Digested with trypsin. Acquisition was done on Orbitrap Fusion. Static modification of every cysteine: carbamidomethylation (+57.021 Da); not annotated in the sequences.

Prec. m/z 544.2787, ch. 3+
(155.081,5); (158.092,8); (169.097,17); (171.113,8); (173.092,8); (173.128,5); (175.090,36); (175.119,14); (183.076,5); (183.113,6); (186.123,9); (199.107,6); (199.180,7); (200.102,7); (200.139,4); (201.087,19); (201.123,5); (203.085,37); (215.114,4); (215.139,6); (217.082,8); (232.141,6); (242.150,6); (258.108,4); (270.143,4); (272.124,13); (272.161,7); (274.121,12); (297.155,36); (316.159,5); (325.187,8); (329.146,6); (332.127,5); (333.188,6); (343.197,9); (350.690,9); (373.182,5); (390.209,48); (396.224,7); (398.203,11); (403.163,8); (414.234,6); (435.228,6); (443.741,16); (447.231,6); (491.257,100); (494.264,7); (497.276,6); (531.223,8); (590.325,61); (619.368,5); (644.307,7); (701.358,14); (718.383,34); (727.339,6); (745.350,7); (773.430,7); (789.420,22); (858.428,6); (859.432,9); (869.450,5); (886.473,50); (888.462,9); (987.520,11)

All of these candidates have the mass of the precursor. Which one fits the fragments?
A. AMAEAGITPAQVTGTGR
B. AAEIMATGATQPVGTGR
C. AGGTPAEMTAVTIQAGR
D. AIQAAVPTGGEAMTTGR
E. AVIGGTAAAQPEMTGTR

Selected: A, AMAEAGITPAQVTGTGR. Totals of matched b and y ions: 18 for A, 8 for B, 2 for C, 3 for D and 3 for E.

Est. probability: 0.99
Interpreted peaks: 175.12: y(1), 232.14: y(2), 333.19: y(3), 390.21: y(4), 491.26: y(5), 590.33: y(6), 718.38: y(7), 789.42: y(8), 886.47: y(9), 443.74: y(9)(2+), 987.52: y(10), 494.26: y(10)(2+), 203.09: b(2), 274.12: b(3), 403.16: b(4), 531.22: b(6), 644.31: b(7), 745.35: b(8), 158.09: y(1)-NH3, 215.11: y(2)-NH3, 316.16: y(3)-NH3, 373.18: y(4)-NH3, 701.36: y(7)-NH3, 350.69: y(7)-H2O(2+), 869.45: y(9)-NH3, 435.23: y(9)-NH3(2+), 727.34: b(8)-H2O, 175.09: a(2), 169.10: internal-PA, 171.11: internal-GI, 173.09: internal-AE-CO, 173.13: internal-VT-CO, 183.08: internal-AE-H2O, 183.11: internal-VT-H2O, 199.11: internal-TP, 200.10: internal-AQ, 201.09: internal-AE, 201.12: internal-VT, 215.14: internal-IT, 242.15: internal-AGI, 258.11: internal-EAG, 270.14: internal-TPA, 272.12: internal-AEA, 272.16: internal-GIT, 297.16: internal-PAQ, 329.15: internal-AEAG, 332.13: internal-MAE, 343.20: internal-AGIT, 396.22: internal-PAQV, 398.20: internal-TPAQ